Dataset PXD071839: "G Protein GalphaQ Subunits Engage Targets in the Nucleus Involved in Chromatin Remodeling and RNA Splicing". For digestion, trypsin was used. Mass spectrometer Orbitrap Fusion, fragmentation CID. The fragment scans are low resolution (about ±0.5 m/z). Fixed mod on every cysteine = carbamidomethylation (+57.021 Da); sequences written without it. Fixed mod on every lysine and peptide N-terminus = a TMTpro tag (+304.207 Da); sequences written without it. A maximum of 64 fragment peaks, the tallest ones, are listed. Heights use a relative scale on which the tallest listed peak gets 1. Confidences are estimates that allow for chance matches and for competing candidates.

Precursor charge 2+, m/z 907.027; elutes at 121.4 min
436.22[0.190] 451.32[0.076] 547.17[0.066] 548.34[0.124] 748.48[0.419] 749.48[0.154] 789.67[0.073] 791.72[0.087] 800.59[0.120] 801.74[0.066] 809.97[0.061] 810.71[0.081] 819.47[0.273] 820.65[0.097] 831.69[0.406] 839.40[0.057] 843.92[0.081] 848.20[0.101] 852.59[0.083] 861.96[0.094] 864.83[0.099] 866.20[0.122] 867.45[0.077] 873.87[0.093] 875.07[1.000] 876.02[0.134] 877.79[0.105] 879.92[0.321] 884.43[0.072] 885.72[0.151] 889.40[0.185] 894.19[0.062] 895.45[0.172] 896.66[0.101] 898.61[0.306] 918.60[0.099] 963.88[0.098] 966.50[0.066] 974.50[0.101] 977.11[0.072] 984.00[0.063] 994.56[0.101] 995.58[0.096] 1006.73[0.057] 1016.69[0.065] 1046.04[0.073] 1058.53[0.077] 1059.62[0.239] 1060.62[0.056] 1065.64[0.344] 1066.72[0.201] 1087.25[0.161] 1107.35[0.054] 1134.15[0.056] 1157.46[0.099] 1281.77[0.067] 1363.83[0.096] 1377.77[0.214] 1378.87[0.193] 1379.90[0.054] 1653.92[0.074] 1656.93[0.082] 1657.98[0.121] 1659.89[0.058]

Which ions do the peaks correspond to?
451.32 y1, 748.48 y4, 819.47 y5, 918.60 y6, 1065.64 y7, 1377.77 y10, 436.22 b1, 895.45 b5, 994.56 b6, 867.45 a5, 966.50 a6, 749.48 y4 iso1, 820.65 y5 iso1, 1066.72 y7 iso1, 1378.87 y10 iso1

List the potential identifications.
MPTNFVAPTVK
Match confidence: 99%
Close rivals: n/a

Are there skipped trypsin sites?
There are none.

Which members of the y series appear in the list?
y1, y4, y5, y6, y7 and y10.

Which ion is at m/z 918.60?
m/z 918.60: y6, the last 6 residues (VAPTVK), charge 1+.

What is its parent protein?
Protein Daple (CCDC88C, Q9P219), residues 1724 to 1734.